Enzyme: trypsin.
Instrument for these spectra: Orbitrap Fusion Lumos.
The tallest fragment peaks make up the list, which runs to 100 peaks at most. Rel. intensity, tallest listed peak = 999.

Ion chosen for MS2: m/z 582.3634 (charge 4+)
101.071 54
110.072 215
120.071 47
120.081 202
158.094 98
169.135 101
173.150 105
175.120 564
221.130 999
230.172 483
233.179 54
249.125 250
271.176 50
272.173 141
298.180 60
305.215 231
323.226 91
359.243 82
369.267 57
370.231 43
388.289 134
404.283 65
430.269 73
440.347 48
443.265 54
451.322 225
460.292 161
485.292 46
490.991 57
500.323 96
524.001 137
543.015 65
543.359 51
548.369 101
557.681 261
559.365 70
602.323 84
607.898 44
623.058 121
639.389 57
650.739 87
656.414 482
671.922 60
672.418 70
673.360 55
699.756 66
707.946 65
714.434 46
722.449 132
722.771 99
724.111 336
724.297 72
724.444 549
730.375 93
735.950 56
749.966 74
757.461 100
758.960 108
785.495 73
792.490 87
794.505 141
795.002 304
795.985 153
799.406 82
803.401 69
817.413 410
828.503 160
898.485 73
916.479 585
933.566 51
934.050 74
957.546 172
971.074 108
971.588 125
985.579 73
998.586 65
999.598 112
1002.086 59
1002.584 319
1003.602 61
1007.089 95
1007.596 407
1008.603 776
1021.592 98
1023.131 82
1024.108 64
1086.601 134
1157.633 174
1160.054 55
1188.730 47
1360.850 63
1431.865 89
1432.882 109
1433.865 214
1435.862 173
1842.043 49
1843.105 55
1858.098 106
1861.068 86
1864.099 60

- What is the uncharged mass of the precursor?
  2325.424 Da, obtained as 4 × (m/z − 1.00728).

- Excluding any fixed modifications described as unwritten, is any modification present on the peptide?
  Yes. The peptide carries the following: a TMTpro tag on the N-terminus, a TMTpro tag on K1 and a TMTpro tag on K2.

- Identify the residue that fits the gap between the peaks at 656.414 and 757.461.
  Taking the difference yields 101.047, in agreement with threonine (T), residue mass 101.048.

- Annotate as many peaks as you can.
  y1-NH3 = 158.094 | y1 = 175.120 | y2-NH3 = 271.176 | internal TPV = 298.180 | whole tag = 305.215 | y3 = 359.243 | b1++ = 369.267 | y7-H2O++ = 370.231 | y4-NH3 = 443.265 | y4 = 460.292 | b5+++ = 500.323 | b6+++ = 524.001 | b7+++ = 557.681 | y5 = 559.365 | b9+++ = 623.058 | y6-NH3 = 639.389 | y6 = 656.414 | y7 = 757.461 | b6++ = 785.495 | y8 = 828.503 | y9 = 957.546 | y10 = 1086.601 | y11 = 1157.633

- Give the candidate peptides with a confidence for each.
  (+304.21)-K(+304.21)K(+304.21)AEEATPVTALR
Conf.: confident